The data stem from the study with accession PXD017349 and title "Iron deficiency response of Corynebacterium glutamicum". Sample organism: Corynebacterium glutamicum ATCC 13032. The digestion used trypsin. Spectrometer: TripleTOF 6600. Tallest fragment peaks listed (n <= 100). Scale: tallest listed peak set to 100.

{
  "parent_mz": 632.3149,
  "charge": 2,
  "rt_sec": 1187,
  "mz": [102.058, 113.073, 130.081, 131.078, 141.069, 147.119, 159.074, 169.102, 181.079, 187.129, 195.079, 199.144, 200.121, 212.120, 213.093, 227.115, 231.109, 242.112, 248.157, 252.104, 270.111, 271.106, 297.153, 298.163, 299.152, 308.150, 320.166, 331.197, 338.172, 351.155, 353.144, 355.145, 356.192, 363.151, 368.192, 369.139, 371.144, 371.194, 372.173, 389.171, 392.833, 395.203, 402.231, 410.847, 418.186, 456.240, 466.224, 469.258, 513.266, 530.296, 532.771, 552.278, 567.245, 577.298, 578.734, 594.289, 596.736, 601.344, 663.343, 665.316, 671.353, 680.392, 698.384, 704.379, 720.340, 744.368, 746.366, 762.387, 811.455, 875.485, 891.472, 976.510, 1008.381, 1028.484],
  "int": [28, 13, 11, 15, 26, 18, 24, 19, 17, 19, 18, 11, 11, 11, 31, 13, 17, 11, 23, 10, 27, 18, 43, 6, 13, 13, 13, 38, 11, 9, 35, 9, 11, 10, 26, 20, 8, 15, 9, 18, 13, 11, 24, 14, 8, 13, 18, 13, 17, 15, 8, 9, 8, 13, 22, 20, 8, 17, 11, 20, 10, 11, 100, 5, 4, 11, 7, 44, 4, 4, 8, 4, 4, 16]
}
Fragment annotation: b2-H2O at 141.069, b2 at 159.074, y2 at 248.157, b3-H2O at 270.111, int(PAQ) at 297.153, y3-CH4SO at 331.197, int(PAQA) at 368.192, b4 at 389.171, y3 at 395.203, y4-CH4SO at 402.231, y4 at 466.224, y5 at 594.289, y6 at 665.316, y7-CH4SO at 698.384, y7-H2O at 744.368, y7 at 762.387, y9 at 976.510
Best hit: GTETLPAQAM[Oxidation]TK
Probability: 0.99
Modifications: oxidation on M10
Monoisotopic mass: 1262.6177 Da
Precursor mass error: -1.9 ppm
Share of listed intensity explained: 39%
Backbone bonds with an ion: 9 of 11
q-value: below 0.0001
Organism: Corynebacterium glutamicum
Measured neutral mass: 1262.615 Da